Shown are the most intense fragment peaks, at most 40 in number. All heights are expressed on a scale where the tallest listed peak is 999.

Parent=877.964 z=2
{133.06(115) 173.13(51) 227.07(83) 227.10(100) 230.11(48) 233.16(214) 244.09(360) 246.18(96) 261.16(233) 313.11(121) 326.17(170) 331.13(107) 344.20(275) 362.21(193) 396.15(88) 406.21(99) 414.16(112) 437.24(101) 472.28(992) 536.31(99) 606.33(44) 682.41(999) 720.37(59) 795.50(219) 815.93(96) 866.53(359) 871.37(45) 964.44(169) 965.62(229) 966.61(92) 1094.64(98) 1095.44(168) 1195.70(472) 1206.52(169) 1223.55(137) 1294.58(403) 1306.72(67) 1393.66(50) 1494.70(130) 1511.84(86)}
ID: DQSTQTEVALPLPEVK
Est. probability: 99%
Intensity explained: 61% | Backbone bonds with an ion: 9 of 15 | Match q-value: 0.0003 | Protein match: StAR-related lipid transfer protein 7, mitochondrial-like isoform X1 (LOC113505521, A0A7E5WTE0) | Position in protein: 500-515 | Taxon: Trichoplusia ni | Observed mass: 1753.913 Da | Stretches of unproven order: D1-Q2, T4-Q5, E7-V8, P11-L12, P13-E14, V15-K16
Identified fragments: b2-NH3+ 227.07 | PE internal 227.10 | TQ internal 230.11 | b2+ 244.09 | y2+ 246.18 | b3-H2O+ 313.11 | PEV internal 326.17 | b3+ 331.13 | b4-H2O+ 414.16 | PLPE internal 437.24 | y4+ 472.28 | PLPEV internal 536.31 | y6+ 682.41 | y7+ 795.50 | y8+ 866.53 | y10+ 1094.64 | y11+ 1195.70 | y12-NH3+ 1306.72 | y14+ 1511.84

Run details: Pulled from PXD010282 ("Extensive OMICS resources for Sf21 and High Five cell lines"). The study covers Spodoptera frugiperda and Trichoplusia ni. The sample: strain: High Five; material: cells; extract: tryptic peptides, high pH reversed-phase prefractionated; method: MaxQuant Andromeda peak list, HCD FTMS. Enzyme: trypsin. The software merged each recognised isotope cluster into one peak at charge 1.